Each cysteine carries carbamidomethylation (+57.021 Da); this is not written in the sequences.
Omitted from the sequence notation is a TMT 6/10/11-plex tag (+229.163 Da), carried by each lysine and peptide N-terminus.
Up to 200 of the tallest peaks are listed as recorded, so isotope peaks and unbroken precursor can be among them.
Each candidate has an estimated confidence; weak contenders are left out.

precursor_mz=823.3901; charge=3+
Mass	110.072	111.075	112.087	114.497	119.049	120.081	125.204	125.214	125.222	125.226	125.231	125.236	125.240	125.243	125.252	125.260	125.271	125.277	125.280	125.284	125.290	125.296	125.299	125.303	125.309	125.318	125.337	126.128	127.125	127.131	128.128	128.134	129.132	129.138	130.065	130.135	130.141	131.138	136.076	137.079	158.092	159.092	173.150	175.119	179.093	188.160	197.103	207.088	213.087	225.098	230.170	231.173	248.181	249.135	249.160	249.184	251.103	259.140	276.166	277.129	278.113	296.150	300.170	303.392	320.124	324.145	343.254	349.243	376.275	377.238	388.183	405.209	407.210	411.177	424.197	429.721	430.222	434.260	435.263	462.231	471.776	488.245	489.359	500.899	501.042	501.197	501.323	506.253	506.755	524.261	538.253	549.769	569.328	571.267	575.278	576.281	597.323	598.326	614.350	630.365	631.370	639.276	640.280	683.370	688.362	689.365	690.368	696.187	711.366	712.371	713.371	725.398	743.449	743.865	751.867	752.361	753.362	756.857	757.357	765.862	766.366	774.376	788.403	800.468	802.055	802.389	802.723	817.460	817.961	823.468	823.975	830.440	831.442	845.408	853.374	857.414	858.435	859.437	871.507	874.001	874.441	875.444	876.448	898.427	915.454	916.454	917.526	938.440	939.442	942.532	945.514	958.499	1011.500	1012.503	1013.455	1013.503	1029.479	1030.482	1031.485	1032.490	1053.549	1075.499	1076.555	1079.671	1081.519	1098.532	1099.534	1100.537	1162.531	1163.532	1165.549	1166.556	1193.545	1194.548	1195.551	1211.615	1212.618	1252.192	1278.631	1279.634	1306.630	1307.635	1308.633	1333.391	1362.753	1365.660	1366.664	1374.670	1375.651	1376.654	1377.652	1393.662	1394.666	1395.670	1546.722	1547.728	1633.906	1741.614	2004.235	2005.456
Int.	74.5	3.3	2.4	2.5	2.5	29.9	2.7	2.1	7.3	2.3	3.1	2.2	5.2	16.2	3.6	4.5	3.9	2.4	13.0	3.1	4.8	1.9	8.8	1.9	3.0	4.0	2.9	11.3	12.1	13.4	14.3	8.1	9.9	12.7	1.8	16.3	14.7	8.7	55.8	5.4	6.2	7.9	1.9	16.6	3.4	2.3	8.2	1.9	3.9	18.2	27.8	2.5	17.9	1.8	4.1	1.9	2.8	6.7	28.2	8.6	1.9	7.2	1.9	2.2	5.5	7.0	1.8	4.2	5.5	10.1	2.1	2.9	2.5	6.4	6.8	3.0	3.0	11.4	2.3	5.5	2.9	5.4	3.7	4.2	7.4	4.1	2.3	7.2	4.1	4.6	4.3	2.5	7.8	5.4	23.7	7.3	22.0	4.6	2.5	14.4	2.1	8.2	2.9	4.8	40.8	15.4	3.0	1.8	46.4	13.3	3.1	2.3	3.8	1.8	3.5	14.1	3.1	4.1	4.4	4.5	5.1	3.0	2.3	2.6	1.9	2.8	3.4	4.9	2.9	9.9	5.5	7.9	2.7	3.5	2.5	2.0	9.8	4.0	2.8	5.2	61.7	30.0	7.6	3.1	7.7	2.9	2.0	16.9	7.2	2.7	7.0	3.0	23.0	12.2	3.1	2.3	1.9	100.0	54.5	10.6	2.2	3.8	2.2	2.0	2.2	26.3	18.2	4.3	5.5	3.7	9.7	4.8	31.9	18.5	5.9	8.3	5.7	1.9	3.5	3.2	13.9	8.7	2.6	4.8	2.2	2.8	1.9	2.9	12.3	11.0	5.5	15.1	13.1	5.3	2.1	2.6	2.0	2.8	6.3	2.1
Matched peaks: 175.119 [y1 +R]; 276.166 [y2 +T]; 405.209 [y3 +E]; 639.276 [y5 +SM[Oxidation]]; 752.361 [y6 +L]; 938.440 [y7 +W]; 1075.499 [y8 +H]; 538.253 [y8++]; 1162.531 [y9 +S]; 377.238 [b1 +F]; 434.260 [b2 +G]; 597.323 [b3 +Y]; 711.366 [b4 +N]; 858.435 [b5 +F]; 915.454 [b6 +G]; 1030.482 [b7 +D]; 1193.545 [b8 +Y]; 1306.630 [b9 +L]; 1393.662 [b10 +S]; 765.862 [b11++ +H]; 158.092 [y1-NH3]; 259.140 [y2-NH3]; 388.183 [y3-NH3]; 488.245 [y4-CH4SO]; 575.278 [y5-CH4SO]; 688.362 [y6-CH4SO]; 874.441 [y7-CH4SO]; 1011.500 [y8-CH4SO]; 506.253 [y8-CH4SO++]; 1098.532 [y9-CH4SO]; 1211.615 [y10-CH4SO]; 1546.722 [y13-CH4SO]; 898.427 [b6-NH3]; 1013.455 [b7-NH3]; 1375.651 [b10-H2O]; 756.857 [b11-H2O++]; 757.357 [b11-NH3++]; 349.243 [a1]; 569.328 [a3]; 683.370 [a4]; 830.440 [a5]; 1165.549 [a8]; 1278.631 [a9]; 1365.660 [a10]; 802.055 [p-CH4SO+++]; 197.103 [internal-SH-CO]; 207.088 [internal-SH-H2O]; 225.098 [internal-SH]; 278.113 [internal-YN]; 296.150 [internal-HW-CO]; 300.170 [internal-WL]; 320.124 [internal-FGD]; 324.145 [internal-HW]; 411.177 [internal-SHW]; 524.261 [internal-LSHW]; 110.072 [H immonium]; 112.087 [R-NH3 immonium]; 120.081 [F immonium]; 136.076 [Y immonium]; 159.092 [W immonium]; 230.170 [cleaved tag]; 126.128 [reporter ion]; 127.125 [reporter ion]; 127.131 [reporter ion]; 128.128 [reporter ion]; 128.134 [reporter ion]; 129.132 [reporter ion]; 129.138 [reporter ion]; 130.135 [reporter ion]; 130.141 [reporter ion]; 131.138 [reporter ion]; 111.075 [H immonium 13C]; 137.079 [Y immonium 13C]; 231.173 [cleaved tag 13C]; 435.263 [b2 13C]; 506.755 [y8-CH4SO++ 13C]; 576.281 [y5-CH4SO 13C]; 598.326 [b3 13C]; 640.280 [y5 13C]; 689.365 [y6-CH4SO 13C]; 690.368 [y6-CH4SO 13C2]; 712.371 [b4 13C]; 713.371 [b4 13C2]; 753.362 [y6 13C]; 766.366 [b11++ 13C]; 802.389 [p-CH4SO+++ 13C]; 802.723 [p-CH4SO+++ 13C2]; 831.442 [a5 13C]; 859.437 [b5 13C]; 875.444 [y7-CH4SO 13C]; 876.448 [y7-CH4SO 13C2]; 916.454 [b6 13C]; 939.442 [y7 13C]; 1012.503 [y8-CH4SO 13C]; 1013.503 [y8-CH4SO 13C2]; 1031.485 [b7 13C]; 1032.490 [b7 13C2]; 1099.534 [y9-CH4SO 13C]; 1100.537 [y9-CH4SO 13C2]; 1163.532 [y9 13C]; 1166.556 [a8 13C]; 1194.548 [b8 13C]; 1195.551 [b8 13C2]; 1212.618 [y10-CH4SO 13C]; 1279.634 [a9 13C]; 1307.635 [b9 13C]; 1308.633 [b9 13C2]; 1366.664 [a10 13C]; 1376.654 [b10-H2O 13C]; 1377.652 [b10-H2O 13C2]; 1394.666 [b10 13C]; 1395.670 [b10 13C2]; 1547.728 [y13-CH4SO 13C]
Possible peptides:
  FGYNFGDYLSHWLSM[Oxidation]ETR - secure
Modifications: oxidation on M15
Formula: C111[13C]4H159N26[15N]O32S
Monoisotopic mass: 2467.1470 Da
Error: +0.6 ppm
Explained intensity: 80%
Observed mass: 2467.148 Da
Order not fixed by the main ion series: S14-M15

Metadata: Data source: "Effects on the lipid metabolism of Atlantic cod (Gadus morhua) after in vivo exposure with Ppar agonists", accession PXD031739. Sample organism: Gadus morhua. Juvenile male Atlantic cod were injected with the Ppar agonists WY-14,643 or GW501516 at low and high dose, or with solvent control. Liver proteomics with TMT 10-plex labelling was used to study effects on lipid metabolism. Sample details: material: liver. Protease for the digest: trypsin. Fragmentation was carried out by HCD, with Q Exactive as the instrument.